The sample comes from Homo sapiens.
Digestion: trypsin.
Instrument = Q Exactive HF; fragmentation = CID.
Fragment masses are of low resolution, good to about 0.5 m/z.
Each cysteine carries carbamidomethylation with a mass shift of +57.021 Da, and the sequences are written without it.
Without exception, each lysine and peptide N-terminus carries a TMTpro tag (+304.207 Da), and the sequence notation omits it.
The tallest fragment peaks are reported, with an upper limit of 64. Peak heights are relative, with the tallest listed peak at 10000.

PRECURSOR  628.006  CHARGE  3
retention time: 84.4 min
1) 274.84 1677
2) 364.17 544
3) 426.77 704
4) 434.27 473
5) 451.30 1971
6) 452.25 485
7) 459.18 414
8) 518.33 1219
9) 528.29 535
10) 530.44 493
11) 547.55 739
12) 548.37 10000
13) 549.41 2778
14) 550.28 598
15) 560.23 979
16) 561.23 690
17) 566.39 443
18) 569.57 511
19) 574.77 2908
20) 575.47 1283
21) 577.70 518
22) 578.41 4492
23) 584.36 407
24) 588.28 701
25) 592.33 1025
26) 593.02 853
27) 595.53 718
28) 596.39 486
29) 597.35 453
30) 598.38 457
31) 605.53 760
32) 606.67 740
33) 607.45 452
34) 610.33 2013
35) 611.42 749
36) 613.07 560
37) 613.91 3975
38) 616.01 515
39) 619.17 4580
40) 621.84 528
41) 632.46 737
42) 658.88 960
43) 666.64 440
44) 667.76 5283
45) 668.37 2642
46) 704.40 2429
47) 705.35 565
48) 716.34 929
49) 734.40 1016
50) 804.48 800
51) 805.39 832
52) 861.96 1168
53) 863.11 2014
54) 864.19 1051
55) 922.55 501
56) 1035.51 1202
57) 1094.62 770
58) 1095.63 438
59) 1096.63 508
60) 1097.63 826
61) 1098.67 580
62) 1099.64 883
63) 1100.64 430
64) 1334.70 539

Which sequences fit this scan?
{"ENGVTDDLDAPK": "99%"}

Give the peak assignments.
451.30 y1, 548.37 y2, 734.40 y4, 704.40 b4, 805.39 b5, 1035.51 b7, 518.33 b7^2, 574.77 b8^2, 632.46 b9^2, 588.28 b3-17, 274.84 y2^2 or b2^2, 658.88 b10-18^2 or y10-18^2, 667.76 y10^2 or b10^2, 452.25 y1 13C, 549.41 y2 13C, 705.35 b4 13C

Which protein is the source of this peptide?
ATP-dependent RNA helicase DDX50 (DDX50, Q9BQ39), residues 49 to 60.

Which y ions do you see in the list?
y1, y2 and y4.

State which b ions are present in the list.
b4, b5, b7, b8 and b9.